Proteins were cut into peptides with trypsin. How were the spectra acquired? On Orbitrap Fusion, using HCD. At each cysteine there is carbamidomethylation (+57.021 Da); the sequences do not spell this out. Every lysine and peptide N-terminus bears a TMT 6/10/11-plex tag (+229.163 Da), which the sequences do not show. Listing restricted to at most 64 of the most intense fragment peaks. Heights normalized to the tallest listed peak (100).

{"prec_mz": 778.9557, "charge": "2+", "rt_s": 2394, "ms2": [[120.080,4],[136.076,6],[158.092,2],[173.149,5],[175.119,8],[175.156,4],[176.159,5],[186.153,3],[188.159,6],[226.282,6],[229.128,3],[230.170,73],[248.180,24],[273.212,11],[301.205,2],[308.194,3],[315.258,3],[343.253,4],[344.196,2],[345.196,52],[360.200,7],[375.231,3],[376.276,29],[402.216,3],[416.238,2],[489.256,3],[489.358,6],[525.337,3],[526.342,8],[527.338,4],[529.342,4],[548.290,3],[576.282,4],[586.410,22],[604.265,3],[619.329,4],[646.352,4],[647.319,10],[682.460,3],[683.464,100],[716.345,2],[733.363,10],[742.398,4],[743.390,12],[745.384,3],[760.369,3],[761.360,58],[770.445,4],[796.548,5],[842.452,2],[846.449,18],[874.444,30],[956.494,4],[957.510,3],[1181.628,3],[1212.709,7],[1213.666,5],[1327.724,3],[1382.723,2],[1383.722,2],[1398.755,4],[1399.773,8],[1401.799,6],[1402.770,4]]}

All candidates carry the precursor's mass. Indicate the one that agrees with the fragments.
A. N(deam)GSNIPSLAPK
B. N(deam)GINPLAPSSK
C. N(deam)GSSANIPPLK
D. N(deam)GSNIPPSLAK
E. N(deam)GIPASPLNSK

Option C, N(deam)GSSANIPPLK. Counting the matched b and y ions gives 6 for A, 5 for B, 13 for C, 6 for D and 5 for E.

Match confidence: confident
Peak identities: y1 = 376.276, y2 = 489.358, y3 = 586.410, y4 = 683.464, y5 = 796.548, y10 = 1212.709, b1 = 345.196, b2 = 402.216, b4 = 576.282, b5 = 647.319, b6 = 761.360, b7 = 874.444, b10 = 1181.628, a4 = 548.290, a6 = 733.363, a7 = 846.449, p-NH3²⁺ = 770.445, internal IPP = 308.194, whole tag = 230.170